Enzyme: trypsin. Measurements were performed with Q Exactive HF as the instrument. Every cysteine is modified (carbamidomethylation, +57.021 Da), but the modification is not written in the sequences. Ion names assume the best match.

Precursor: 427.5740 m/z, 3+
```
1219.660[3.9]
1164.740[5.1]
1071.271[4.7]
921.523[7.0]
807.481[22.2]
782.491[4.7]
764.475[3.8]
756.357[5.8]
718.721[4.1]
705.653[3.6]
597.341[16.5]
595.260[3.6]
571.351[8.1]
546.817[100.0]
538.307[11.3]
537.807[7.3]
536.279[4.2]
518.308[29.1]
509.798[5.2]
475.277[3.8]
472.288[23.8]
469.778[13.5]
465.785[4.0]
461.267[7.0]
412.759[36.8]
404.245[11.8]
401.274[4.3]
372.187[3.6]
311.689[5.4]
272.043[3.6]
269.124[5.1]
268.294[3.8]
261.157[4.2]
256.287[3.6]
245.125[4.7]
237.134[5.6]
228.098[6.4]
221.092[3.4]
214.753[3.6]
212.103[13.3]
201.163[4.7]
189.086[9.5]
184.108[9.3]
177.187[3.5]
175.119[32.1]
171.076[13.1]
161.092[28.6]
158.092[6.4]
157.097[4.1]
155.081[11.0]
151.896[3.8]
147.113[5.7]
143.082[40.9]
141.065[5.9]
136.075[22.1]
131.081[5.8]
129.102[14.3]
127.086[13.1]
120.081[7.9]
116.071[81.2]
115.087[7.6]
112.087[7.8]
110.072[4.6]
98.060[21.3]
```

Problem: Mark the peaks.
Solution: {"y1": 175.119, "y4": 472.288, "y5": 571.351, "y7 2+": 412.759, "y8 2+": 469.778, "y9 2+": 518.308, "y10 2+": 546.817, "y11 2+": 597.341, "b2": 189.086, "y1-NH3": 158.092, "y2-NH3": 245.125, "y7-NH3": 807.481, "y7-NH3 2+": 404.245, "y8-NH3": 921.523, "y8-NH3 2+": 461.267, "y9-NH3 2+": 509.798, "y10-H2O 2+": 537.807, "y10-NH3 2+": 538.307, "b2-H2O": 171.076, "b3-H2O": 228.098, "a2": 161.092, "int. GP-CO": 127.086, "int. GP": 155.081, "int. PN-CO": 184.108, "int. PN": 212.103, "int. GPN": 269.124, "imm(R-NH3)": 112.087}

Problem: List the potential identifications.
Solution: STGPNPRVPLSR
Est. probability: 99%

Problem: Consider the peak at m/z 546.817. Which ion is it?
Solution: m/z 546.817 is due to y10 2+, that is, the last 10 residues (GPNPRVPLSR), charge 2+.

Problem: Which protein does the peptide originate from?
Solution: Myeloperoxidase (Mpo, A0A0G2K1A2, Rattus norvegicus), residues 493 to 504.